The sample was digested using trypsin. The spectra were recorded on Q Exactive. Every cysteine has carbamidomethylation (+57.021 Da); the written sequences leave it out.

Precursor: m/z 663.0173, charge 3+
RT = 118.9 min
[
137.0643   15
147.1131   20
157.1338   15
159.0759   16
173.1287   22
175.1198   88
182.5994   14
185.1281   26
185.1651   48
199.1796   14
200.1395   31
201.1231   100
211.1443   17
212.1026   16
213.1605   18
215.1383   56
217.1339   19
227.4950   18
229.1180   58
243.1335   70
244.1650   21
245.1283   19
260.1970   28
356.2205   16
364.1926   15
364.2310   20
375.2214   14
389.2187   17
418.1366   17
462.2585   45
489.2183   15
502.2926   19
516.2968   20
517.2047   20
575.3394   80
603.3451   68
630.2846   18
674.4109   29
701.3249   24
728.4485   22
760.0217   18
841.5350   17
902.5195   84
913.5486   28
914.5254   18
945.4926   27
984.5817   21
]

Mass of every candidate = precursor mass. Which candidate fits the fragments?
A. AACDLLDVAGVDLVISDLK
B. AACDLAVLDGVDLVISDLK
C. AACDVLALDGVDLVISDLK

Answer: C

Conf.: 99%
Labelled peaks: 147.1131 is y1; 260.1970 is y2; 375.2214 is y3; 418.1366 is b4; 462.2585 is y4; 517.2047 is b5; 575.3394 is y5; 630.2846 is b6; 674.4109 is y6; 701.3249 is b7; 902.5195 is y8